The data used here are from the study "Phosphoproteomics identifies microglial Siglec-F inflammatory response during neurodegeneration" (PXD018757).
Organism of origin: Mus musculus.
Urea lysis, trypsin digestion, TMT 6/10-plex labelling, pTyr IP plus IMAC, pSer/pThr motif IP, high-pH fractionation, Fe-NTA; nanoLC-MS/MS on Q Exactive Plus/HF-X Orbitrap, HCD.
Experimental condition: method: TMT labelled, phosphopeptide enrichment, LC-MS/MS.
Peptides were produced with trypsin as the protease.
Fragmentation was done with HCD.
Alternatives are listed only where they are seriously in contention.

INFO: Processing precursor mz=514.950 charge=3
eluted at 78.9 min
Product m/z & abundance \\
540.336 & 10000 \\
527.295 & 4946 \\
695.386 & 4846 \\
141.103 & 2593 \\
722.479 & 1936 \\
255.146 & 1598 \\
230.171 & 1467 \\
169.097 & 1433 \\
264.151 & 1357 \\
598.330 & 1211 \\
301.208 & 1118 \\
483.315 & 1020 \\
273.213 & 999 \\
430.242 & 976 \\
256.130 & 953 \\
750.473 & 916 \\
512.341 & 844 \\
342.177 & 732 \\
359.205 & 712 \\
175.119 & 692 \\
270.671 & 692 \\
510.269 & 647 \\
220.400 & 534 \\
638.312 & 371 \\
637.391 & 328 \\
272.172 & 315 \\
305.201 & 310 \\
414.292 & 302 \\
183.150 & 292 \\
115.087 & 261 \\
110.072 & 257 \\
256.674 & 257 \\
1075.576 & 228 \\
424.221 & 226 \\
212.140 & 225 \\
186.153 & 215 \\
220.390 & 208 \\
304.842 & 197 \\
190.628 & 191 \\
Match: (+229.16)-AIS(+79.97)GPLPAPASPR, probability 99%
Theoretical neutral mass: 1541.8170 Da
Explained intensity: 86%
From protein: WAS/WASL-interacting protein family member 3 (Wipf3, P0C7L0)
Protein's organism: Mus musculus
Observed mass: 1541.828 Da
Stretches of unproven order: S3-G4, P5-L6
Assignments:
- b4-98, 540.336
- y5, 527.295
- y7, 695.386
- internal PA-28, 141.103
- y2-17, 255.146
- intact tag, 230.171
- internal PA, 169.097
- y5(2+), 264.151
- y6, 598.330
- b1, 301.208
- b3-98, 483.315
- a1, 273.213
- y4, 430.242
- internal PAS, 256.130
- b6-98, 750.473
- y3-17, 342.177
- y3, 359.205
- y1, 175.119
- y5-17, 510.269
- b4, 638.312
- b5-98, 637.391
- y2, 272.172
- b2, 414.292
- internal PAPAS, 424.221